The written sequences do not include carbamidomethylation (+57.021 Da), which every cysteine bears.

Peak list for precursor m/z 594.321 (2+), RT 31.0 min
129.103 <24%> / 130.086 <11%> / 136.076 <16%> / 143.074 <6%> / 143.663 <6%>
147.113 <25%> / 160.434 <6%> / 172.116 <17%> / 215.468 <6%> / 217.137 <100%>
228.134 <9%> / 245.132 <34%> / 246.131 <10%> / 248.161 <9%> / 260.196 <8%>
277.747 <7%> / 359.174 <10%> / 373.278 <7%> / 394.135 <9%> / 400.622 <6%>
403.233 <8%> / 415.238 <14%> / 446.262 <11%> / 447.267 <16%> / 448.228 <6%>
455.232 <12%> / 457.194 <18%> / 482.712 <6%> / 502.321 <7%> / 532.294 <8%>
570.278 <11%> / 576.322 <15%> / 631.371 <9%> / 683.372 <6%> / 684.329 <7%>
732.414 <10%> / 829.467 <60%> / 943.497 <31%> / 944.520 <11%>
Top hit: MLNPTEEILK, almost certain, 99%
Modified residues: none
Theoretical neutral mass: 1186.6268 Da
Matched intensity: 65%
Identified fragments: 217.137 is a2, 829.467 is y7, 245.132 is b2, 943.497 is y8, 147.113 is y1, 129.103 is y1-H2O, 457.194 is internal PTEE, 415.238 is y7 2+, 130.086 is y1-NH3, 570.278 is internal PTEEI, 359.174 is b3, 732.414 is y6, 228.134 is internal LN, 631.371 is y5, 260.196 is y2, 373.278 is y3, 502.321 is y4

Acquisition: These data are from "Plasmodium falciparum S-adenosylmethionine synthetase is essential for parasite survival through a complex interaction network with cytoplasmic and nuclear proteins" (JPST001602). Conditions of this sample: organism: Plasmodium falciparum; strain: NF54; extract: streptavidin pull-down of biotinylated proteins; method: nanoLC-MS/MS Orbitrap Exploris 480 DDA positive mode. Digested with trypsin. The fragments were produced by HCD.